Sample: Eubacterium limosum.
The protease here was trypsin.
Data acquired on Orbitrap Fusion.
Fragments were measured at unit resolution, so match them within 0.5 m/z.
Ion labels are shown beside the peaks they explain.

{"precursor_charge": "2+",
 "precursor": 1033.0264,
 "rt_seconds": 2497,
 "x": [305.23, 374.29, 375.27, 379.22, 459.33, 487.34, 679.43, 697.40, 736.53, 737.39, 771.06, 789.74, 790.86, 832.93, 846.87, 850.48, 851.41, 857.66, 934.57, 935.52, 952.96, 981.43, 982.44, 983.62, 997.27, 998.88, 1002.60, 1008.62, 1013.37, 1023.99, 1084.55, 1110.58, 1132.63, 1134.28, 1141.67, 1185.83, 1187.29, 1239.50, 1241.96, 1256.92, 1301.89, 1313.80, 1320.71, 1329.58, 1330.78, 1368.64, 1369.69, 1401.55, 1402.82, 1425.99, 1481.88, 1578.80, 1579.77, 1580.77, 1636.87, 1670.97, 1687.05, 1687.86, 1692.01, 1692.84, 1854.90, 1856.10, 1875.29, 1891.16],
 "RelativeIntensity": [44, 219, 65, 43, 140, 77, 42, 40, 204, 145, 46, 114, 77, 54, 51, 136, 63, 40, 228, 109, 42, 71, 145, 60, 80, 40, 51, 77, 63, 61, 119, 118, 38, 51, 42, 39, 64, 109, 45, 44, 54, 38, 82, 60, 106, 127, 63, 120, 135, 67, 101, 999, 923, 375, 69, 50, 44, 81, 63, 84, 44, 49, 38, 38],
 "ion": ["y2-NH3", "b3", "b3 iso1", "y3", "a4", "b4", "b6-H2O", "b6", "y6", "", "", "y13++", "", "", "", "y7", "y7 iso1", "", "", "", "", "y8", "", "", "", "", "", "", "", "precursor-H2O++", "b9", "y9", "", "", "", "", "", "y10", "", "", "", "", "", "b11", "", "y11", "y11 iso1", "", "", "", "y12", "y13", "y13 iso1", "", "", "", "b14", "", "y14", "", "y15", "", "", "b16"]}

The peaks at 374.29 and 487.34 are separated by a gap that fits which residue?
A gap of 113.05 fits leucine or isoleucine (L/I), residue mass 113.08.

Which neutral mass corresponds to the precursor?
Mass (neutral) 2064.038 Da, computed as (m/z − 1.00728) × 2.

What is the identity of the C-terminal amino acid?
Arginine (R).

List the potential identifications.
1. LPYLPLEEEMNPFLGFR 99%

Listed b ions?
b3, b4, b6, b9, b11, b14 and b16.

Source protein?
Phosphoenolpyruvate-protein phosphotransferase (ptsP, A0AAC9QV29), residues 341 to 357 (other genes whose proteins hold it: 1).